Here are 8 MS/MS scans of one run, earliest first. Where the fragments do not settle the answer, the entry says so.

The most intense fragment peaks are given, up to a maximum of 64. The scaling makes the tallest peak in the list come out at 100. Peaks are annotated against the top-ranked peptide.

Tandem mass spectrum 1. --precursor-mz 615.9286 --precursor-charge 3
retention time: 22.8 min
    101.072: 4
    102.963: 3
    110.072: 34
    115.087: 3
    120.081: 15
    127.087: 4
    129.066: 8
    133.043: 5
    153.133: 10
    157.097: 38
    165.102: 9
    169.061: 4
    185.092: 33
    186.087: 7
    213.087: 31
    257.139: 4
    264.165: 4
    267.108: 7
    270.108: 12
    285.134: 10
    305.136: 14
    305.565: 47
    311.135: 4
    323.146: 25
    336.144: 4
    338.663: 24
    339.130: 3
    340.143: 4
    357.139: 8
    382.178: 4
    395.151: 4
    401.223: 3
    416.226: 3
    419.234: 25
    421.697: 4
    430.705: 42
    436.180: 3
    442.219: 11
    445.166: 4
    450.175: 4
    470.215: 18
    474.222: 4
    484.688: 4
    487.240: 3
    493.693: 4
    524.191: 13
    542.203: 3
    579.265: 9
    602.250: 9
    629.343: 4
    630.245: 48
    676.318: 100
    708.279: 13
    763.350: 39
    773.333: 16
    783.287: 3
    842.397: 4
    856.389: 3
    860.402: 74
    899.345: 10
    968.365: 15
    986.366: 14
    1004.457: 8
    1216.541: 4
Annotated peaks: 153.133 (y1 +K[Label:13C(6)]); 419.234 (y3 +HE); 579.265 (y4 +C[Carbamidomethyl]); 676.318 (y5 +P); 338.663 (y5++); 763.350 (y6 +S); 382.178 (y6++); 860.402 (y7 +P); 430.705 (y7++); 474.222 (y8++ +S); 1004.457 (y9 +G); 1216.541 (y11 +PD); 186.087 (b2 +GQ); 323.146 (b3 +H); 470.215 (b4 +F); 630.245 (b5 +C[Carbamidomethyl]); 899.345 (b8 +PDG); 450.175 (b8++); 493.693 (b9++ +S); 264.165 (y2-H2O); 401.223 (y3-H2O); 842.397 (y7-H2O); 421.697 (y7-H2O++); 169.061 (b2-NH3); 305.136 (b3-H2O); 968.365 (b9-H2O); 484.688 (b9-H2O++); 442.219 (a4); 602.250 (a5); 157.097 (SP-CO internal); 185.092 (SP internal); 213.087 (PD internal); 257.139 (HF-CO internal); 267.108 (HE internal); 270.108 (PDG internal); 285.134 (HF internal); 357.139 (PDGS internal); 395.151 (PC[Carbamidomethyl]H internal); 445.166 (HFC[Carbamidomethyl] internal); 524.191 (PC[Carbamidomethyl]HE internal); 708.279 (PSPC[Carbamidomethyl]HE internal); 101.072 (immonium Q); 110.072 (immonium H); 120.081 (immonium F); 133.043 (immonium C(cam))
Peptide: GQHFC[Carbamidomethyl]PDGSPSPC[Carbamidomethyl]HEK[Label:13C(6)]
Certainty: 99%
Explained intensity: 84%
Cleavages seen: 12 of 15
Residues whose order the peaks leave open: G1-Q2, P6-D7, H14-E15

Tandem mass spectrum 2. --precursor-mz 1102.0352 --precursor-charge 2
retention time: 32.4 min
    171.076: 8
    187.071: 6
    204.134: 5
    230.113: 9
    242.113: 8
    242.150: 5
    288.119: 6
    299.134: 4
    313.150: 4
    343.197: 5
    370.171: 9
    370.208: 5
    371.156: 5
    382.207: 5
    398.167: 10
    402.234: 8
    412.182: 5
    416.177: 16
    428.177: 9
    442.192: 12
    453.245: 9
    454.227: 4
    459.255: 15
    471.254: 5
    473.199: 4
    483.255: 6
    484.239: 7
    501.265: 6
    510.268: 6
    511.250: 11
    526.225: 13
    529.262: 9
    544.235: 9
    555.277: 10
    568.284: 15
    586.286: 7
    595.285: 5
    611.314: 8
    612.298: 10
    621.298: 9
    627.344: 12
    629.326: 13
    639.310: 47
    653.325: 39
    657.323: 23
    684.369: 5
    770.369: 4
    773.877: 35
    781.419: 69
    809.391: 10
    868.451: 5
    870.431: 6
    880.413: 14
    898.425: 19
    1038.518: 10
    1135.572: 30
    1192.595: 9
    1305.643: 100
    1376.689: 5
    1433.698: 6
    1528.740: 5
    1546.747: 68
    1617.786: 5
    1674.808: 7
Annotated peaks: 204.134 (y2 +GK); 402.234 (y4 +PT); 459.255 (y5 +G); 627.344 (y7 +PA); 684.369 (y8 +G); 781.419 (y9 +P); 868.451 (y10 +S); 1038.518 (y12 +P[Oxidation]G); 1135.572 (y13 +P); 568.284 (y13++); 1192.595 (y14 +G); 1305.643 (y15 +P[Oxidation]); 653.325 (y15++); 1376.689 (y16 +A); 1433.698 (y17 +G); 1546.747 (y18 +P[Oxidation]); 773.877 (y18++); 1617.786 (y19 +A); 809.391 (y19++); 1674.808 (y20 +G); 187.071 (b2 +GE); 288.119 (b3 +T); 416.177 (b5 +GA); 529.262 (b6 +L); 586.286 (b7 +G); 657.323 (b8 +A); 770.369 (b9 +P[Oxidation]); 898.425 (b11 +GA); 1528.740 (y18-H2O); 398.167 (b5-H2O); 511.250 (b6-H2O); 639.310 (b8-H2O); 880.413 (b11-H2O); 501.265 (a6); 629.326 (a8); 870.431 (a11); 171.076 (P[Oxidation]G internal); 230.113 (TGA internal); 242.113 (GAP[Oxidation] internal); 242.150 (GAL internal); 299.134 (GAP[Oxidation]G internal); 313.150 (AP[Oxidation]GA internal); 343.197 (TGAL internal); 412.182 (P[Oxidation]GAP[Oxidation]G internal)
Peptide: GETGALGAP[Oxidation]GAP[Oxidation]GPP[Oxidation]GSPGPAGPTGK
Certainty: 75%

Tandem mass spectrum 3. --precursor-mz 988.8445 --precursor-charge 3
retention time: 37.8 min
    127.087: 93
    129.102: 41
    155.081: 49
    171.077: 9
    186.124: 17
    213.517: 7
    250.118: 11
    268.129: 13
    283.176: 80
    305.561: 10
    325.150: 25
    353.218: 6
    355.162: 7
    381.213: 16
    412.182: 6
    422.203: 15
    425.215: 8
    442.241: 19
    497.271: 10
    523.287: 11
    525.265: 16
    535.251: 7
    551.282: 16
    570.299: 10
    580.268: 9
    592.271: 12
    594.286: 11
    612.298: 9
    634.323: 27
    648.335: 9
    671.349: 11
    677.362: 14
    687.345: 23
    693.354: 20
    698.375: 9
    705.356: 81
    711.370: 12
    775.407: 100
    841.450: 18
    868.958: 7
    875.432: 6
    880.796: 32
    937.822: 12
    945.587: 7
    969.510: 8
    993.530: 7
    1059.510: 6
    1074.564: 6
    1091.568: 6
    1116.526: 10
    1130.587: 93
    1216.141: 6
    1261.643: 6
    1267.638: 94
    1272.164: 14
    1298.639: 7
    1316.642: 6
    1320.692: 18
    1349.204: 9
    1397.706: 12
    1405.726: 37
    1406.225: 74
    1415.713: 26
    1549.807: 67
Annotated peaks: 442.241 (y4); 570.299 (y6 +GA); 671.349 (y7 +T); 841.450 (y9 +GL); 969.510 (y10 +Q); 1267.638 (y13 +P[Oxidation]GQ); 634.323 (y13++); 698.375 (y14++ +K); 1549.807 (y16 +PG); 775.407 (y16++); 1130.587 (y24++); 1272.164 (y27++ +P[Oxidation]GI); 1320.692 (y28++ +P); 1349.204 (y29++ +G); 1405.726 (y30++ +P[Oxidation]); 155.081 (b2 +GP); 268.129 (b3 +P[Oxidation]); 325.150 (b4 +G); 422.203 (b5 +P); 535.251 (b6 +P[Oxidation]); 592.271 (b7 +G); 705.356 (b8 +I); 875.432 (b10 +P[Oxidation]G); 1059.510 (b12 +P[Oxidation]A); 1116.526 (b13 +G); 1316.642 (b15 +IS); 1415.713 (b16 +V); 425.215 (y4-NH3); 250.118 (b3-H2O); 687.345 (b8-H2O); 1298.639 (b15-H2O); 1397.706 (b16-H2O); 127.087 (a2); 677.362 (a8); 171.077 (P[Oxidation]G internal); 186.124 (GK internal); 283.176 (PGK internal); 355.162 (P[Oxidation]GP[Oxidation]A internal); 381.213 (PP[Oxidation]GI internal); 412.182 (P[Oxidation]GP[Oxidation]AG internal); 525.265 (P[Oxidation]GP[Oxidation]AGI internal); 551.282 (P[Oxidation]GPP[Oxidation]GI internal); 1406.225 (y30++ isotope)
Peptide: GPP[Oxidation]GPP[Oxidation]GIP[Oxidation]GP[Oxidation]AGISVPGKP[Oxidation]GQQGLTGAP[Oxidation]GPR
Certainty: 75%

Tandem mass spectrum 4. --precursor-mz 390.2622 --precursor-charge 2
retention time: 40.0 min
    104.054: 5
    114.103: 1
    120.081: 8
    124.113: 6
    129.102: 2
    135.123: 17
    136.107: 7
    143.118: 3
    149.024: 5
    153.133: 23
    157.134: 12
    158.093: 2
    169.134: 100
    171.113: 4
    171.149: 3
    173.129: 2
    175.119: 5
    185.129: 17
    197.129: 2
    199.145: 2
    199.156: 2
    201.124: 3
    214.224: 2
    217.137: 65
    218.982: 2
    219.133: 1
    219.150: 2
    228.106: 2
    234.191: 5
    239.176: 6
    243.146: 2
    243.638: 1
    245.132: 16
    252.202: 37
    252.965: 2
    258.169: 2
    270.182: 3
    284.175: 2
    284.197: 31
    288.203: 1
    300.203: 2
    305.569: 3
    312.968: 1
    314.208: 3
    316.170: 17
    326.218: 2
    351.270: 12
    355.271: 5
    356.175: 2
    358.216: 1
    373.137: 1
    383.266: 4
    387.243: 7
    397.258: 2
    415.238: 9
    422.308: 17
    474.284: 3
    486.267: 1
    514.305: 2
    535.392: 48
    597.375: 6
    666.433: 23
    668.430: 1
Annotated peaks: 153.133 (y1 +K[Label:13C(6)]); 252.202 (y2 +V); 351.270 (y3 +V); 422.308 (y4 +A); 535.392 (y5 +L); 666.433 (y6 +M); 245.132 (b2 +LM); 358.216 (b3 +L); 135.123 (y1-H2O); 136.107 (y1-NH3); 234.191 (y2-H2O); 217.137 (a2); 143.118 (AV-CO internal); 157.134 (LA-CO internal); 171.113 (AV internal); 171.149 (VV-CO internal); 185.129 (LA internal); 199.145 (VV internal); 270.182 (AVV internal); 284.197 (LAV internal); 316.170 (MLA internal); 383.266 (LAVV internal); 415.238 (MLAV internal); 104.054 (immonium M)
Peptide: LMLAVVK[Label:13C(6)]
Certainty: 99%
Explained intensity: 65%
Cleavages seen: 6 of 6
Residues whose order the peaks leave open: none

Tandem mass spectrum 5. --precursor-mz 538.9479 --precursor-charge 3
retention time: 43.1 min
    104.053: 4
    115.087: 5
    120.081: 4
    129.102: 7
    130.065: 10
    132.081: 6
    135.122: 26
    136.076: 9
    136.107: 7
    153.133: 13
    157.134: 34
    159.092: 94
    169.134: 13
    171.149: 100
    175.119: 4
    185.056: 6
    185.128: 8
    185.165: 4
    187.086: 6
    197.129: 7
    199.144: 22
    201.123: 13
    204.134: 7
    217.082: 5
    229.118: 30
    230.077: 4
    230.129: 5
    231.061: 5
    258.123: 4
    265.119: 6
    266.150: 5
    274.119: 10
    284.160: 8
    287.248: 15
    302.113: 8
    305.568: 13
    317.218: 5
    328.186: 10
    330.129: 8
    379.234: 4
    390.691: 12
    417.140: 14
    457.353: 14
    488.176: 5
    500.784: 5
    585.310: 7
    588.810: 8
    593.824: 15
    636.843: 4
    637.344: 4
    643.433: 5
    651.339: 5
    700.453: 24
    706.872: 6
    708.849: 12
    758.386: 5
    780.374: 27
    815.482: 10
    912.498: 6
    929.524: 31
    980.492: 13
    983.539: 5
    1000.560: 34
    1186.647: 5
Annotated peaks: 153.133 (y1 +K[Label:13C(6)]); 287.248 (y2 +K[Label:13C(6)]); 457.353 (y4 +GL); 643.433 (y5 +W); 700.453 (y6 +G); 815.482 (y7 +D); 929.524 (y8 +N); 1000.560 (y9 +A); 500.784 (y9++); 1186.647 (y10 +W); 593.824 (y10++); 651.339 (y11++ +D); 708.849 (y12++ +D); 758.386 (y13++ +V); 199.144 (b2 +VV); 135.122 (y1-H2O); 136.107 (y1-NH3); 912.498 (y8-NH3); 983.539 (y9-NH3); 585.310 (y10-NH3++); 171.149 (a2); 230.077 (ND internal); 230.129 (WA-CO internal); 231.061 (DD internal); 258.123 (WA internal); 274.119 (DW-CO internal); 302.113 (DW internal); 330.129 (VDD internal); 417.140 (DDW internal); 488.176 (DDWA internal); 159.092 (immonium W)
Peptide: VVDDWANDGWGLK[Label:13C(6)]K[Label:13C(6)]
Certainty: 99%
Explained intensity: 63%
Cleavages seen: 12 of 13
Protein match: Calnexin (Canx, P35564)
Residues: 447-460
Species: Mus musculus
Residues whose order the peaks leave open: G11-L12

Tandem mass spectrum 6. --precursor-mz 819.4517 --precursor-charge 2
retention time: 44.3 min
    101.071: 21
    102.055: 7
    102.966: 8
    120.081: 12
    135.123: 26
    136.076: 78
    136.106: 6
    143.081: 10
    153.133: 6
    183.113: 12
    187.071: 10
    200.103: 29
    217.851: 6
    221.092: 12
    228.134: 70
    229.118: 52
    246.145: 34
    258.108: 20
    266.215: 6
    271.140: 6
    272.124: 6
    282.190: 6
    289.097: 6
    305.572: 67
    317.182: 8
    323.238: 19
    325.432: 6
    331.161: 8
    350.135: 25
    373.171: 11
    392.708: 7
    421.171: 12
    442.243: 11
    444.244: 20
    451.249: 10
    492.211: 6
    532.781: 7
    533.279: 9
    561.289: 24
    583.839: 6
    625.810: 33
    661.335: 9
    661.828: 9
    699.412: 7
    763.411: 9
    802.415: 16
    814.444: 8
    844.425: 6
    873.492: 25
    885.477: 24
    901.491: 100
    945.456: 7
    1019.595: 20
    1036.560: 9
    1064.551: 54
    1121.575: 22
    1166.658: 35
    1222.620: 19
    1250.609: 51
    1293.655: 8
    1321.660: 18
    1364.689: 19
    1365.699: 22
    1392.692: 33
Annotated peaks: 153.133 (y1 +K[Label:13C(6)]); 266.215 (y2 +L); 323.238 (y3 +G); 699.412 (y6 +TFQ); 814.444 (y7 +D); 885.477 (y8 +A); 1019.595 (y9 +K[Label:13C(6)]); 1166.658 (y10 +F); 583.839 (y10++); 373.171 (b4); 135.123 (y1-H2O); 136.106 (y1-NH3); 183.113 (b2-H2O); 101.071 (immonium Q); 120.081 (immonium F)
Peptide: LSDGVFK[Label:13C(6)]ADTFQGLK[Label:13C(6)]
Certainty: 90%
Explained intensity: 17%
Cleavages seen: 9 of 14
Protein match: Prolargin (Prelp, Q9JK53)
Residues: 203-217
Species: Mus musculus
Residues whose order the peaks leave open: L1-G4, T10-Q12

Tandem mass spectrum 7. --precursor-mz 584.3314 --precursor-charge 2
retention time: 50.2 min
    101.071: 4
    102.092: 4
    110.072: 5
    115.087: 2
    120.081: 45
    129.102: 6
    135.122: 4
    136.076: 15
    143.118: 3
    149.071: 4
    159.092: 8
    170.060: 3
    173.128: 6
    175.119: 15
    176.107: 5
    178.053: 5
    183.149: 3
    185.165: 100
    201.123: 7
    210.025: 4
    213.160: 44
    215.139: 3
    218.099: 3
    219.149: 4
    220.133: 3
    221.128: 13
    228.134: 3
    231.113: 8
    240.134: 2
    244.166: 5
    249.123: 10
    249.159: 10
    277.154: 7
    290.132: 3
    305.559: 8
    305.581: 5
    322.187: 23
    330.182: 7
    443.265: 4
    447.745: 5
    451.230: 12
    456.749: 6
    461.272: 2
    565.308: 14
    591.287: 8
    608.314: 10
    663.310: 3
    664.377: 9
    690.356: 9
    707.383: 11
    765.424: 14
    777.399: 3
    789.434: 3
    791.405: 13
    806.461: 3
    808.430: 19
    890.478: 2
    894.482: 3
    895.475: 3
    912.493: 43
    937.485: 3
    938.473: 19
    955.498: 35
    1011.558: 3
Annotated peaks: 175.119 (y1 +R); 322.187 (y2 +F); 451.230 (y3 +E); 608.314 (y4 +R[Deamidated]); 707.383 (y5 +V); 808.430 (y6 +T); 955.498 (y7 +F); 213.160 (b2 +LV); 461.272 (b4 +FT); 591.287 (y4-NH3); 690.356 (y5-NH3); 791.405 (y6-NH3); 937.485 (y7-H2O); 938.473 (y7-NH3); 443.265 (b4-H2O); 185.165 (a2); 173.128 (TV-CO internal); 201.123 (TV internal); 221.128 (FT-CO internal); 231.113 (FT-H2O internal); 249.123 (FT internal); 120.081 (immonium F)
Peptide: LVFTVR[Deamidated]EFR
Certainty: 90%
Explained intensity: 62%
Cleavages seen: 7 of 8
Protein match: Collagen alpha-3(VI) chain (Col6a3, E9PWQ3)
Residues: 1589-1597
Species: Mus musculus
Residues whose order the peaks leave open: L1-V2

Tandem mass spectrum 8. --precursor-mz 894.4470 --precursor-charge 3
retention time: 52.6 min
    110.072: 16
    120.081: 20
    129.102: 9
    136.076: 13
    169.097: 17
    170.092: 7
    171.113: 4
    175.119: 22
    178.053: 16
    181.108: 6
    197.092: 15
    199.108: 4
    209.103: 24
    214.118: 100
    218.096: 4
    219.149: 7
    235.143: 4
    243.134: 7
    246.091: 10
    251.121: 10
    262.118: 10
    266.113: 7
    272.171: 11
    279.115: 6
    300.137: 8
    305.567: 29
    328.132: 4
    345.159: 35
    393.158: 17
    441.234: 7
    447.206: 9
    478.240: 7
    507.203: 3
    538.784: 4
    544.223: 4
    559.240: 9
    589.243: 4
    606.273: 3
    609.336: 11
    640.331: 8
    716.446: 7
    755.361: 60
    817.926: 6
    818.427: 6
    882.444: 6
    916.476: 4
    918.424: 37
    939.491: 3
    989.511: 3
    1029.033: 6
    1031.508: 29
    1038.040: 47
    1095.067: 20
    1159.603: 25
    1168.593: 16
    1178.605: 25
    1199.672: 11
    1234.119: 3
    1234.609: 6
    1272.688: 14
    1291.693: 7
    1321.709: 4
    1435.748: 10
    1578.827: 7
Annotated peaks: 175.119 (y1 +R); 559.240 (y4 +SC[Carbamidomethyl]H); 755.361 (y6 +PV); 918.424 (y7 +Y); 1031.508 (y8 +L); 1159.603 (y9 +K); 1272.688 (y10 +I); 1435.748 (y11 +Y); 817.926 (y13++ +AQ); 882.444 (y14++ +E); 989.511 (y16++ +TL); 1038.040 (y17++ +P); 1095.067 (y18++ +N); 1168.593 (y19++ +F); 1234.119 (y20++ +M); 214.118 (b2 +VN); 345.159 (b3 +M); 606.273 (b5 +FN); 1029.033 (y17-H2O++); 197.092 (b2-NH3); 328.132 (b3-NH3); 589.243 (b5-NH3); 171.113 (PT-CO internal); 199.108 (PT internal); 218.096 (NM-CO internal); 243.134 (LE internal); 246.091 (NM internal); 251.121 (MF-CO internal); 262.118 (FN internal); 279.115 (MF internal); 393.158 (NMF internal); 441.234 (PTLE internal); 507.203 (NMFN internal); 640.331 (PTLEAQ internal); 110.072 (immonium H); 120.081 (immonium F); 136.076 (immonium Y); 818.427 (y13++ isotope); 1234.609 (y20++ isotope)
Peptide: VNMFNPTLEAQYIKLYPVSC[Carbamidomethyl]HR at M+1
Certainty: 90%
Explained intensity: 72%
Cleavages seen: 15 of 21
Protein match: Lactadherin (Mfge8, P21956)
Residues: 271-292
Species: Mus musculus
Residues whose order the peaks leave open: V1-N2, T7-L8, A10-Q11, P17-V18, S19-H21

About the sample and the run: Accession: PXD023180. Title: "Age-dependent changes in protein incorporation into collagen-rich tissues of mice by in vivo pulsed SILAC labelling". The material is from Mus musculus. Conditions of this sample: treatment: pulsed SILAC heavy lysine diet. Digested with trypsin. Spectra were acquired by HCD fragmentation.